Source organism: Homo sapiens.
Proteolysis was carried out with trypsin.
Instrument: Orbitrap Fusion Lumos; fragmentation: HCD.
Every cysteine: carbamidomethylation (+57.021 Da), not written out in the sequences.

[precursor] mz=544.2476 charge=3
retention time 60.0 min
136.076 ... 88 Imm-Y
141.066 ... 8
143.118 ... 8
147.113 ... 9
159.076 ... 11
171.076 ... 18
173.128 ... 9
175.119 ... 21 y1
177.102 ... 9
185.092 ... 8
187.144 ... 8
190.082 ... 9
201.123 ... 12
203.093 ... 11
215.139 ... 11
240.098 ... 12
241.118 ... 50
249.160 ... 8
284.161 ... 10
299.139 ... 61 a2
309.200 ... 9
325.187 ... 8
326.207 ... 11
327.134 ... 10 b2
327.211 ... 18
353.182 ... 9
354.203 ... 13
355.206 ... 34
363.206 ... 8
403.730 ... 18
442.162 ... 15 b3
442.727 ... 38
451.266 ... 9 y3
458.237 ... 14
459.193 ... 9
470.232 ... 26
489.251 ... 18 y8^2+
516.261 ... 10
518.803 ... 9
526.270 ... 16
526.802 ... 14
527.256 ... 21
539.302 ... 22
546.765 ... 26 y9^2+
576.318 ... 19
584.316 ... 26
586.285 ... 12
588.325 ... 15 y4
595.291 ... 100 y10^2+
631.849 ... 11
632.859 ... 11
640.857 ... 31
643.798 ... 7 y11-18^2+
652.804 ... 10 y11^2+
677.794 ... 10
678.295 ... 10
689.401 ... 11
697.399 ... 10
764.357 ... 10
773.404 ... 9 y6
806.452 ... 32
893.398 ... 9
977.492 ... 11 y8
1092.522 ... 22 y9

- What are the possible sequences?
  - YYDPN[+0.9840]GFNAHYLR | near certain

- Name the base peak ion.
  m/z 595.291 is identified as y10^2+, representing the last 10 residues (PNGFNAHYLR), charge 2+.